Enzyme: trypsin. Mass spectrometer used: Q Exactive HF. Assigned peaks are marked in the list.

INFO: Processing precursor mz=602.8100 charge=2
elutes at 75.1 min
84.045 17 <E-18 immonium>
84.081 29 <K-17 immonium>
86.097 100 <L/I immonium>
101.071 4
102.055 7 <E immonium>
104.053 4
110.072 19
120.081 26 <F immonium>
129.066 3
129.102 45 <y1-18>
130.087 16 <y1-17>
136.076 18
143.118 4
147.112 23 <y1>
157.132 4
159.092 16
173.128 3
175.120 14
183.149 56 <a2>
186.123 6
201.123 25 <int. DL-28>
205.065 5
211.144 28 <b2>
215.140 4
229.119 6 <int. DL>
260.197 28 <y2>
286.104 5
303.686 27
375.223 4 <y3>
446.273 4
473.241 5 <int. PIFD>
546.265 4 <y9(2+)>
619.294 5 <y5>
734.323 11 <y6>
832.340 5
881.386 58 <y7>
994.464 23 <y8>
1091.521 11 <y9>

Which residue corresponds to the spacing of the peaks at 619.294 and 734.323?
The gap equals 115.029 and corresponds to aspartate (D), which has a residue mass of 115.027.

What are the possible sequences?
1) IPIFDEDDLK: firm, 99%

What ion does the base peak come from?
Ion L/I immonium is the peak at m/z 86.097: the immonium ion of leucine or isoleucine.

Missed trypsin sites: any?
No, none.

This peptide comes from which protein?
7-carboxy-7-deazaguanine synthase (queE, A0AAX1K464), residues 159 to 168.